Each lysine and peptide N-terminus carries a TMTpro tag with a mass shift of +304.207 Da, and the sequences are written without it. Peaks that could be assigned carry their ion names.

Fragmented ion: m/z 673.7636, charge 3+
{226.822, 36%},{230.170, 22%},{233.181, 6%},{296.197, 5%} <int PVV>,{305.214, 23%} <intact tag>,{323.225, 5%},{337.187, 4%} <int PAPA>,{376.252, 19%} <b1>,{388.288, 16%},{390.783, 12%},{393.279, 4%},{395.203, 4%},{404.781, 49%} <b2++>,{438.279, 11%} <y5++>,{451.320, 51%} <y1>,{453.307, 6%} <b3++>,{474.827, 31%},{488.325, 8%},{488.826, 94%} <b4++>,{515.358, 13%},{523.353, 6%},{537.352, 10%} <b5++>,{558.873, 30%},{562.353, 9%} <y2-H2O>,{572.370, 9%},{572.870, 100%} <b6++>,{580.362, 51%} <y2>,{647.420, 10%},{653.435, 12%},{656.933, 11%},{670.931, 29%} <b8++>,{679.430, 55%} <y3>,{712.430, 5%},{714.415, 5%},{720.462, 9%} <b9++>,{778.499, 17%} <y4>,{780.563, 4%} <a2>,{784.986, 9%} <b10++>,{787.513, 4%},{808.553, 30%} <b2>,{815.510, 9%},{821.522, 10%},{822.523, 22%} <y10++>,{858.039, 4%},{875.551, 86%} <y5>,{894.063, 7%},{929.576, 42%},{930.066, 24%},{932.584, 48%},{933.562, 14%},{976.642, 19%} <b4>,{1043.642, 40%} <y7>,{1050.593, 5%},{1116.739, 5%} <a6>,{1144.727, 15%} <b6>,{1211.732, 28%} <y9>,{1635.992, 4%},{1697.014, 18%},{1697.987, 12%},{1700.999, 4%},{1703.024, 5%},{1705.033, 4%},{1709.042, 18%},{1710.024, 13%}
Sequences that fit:
1. AKPAPAPVVEK [0.99]
Theoretical neutral mass: 2018.2710 Da
Precursor error: -1.0 ppm
Bond coverage: 10 of 10
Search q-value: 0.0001
From protein: histidine kinase (Bd3126, Q6MIM8)
Species: Bdellovibrio bacteriovorus
Precursor neutral mass: 2018.269 Da
Residues the ladder does not order: none

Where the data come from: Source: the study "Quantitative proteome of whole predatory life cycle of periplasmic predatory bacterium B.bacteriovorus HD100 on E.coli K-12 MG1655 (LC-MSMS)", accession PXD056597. Sample organism: Bdellovibrio bacteriovorus HD100. Sample details: strain: HD100 and K-12 MG1655; material: cell pellet; genotype: wild type; medium: Ca/HEPES buffer. Proteolysis: trypsin. Acquired on Orbitrap Fusion Lumos.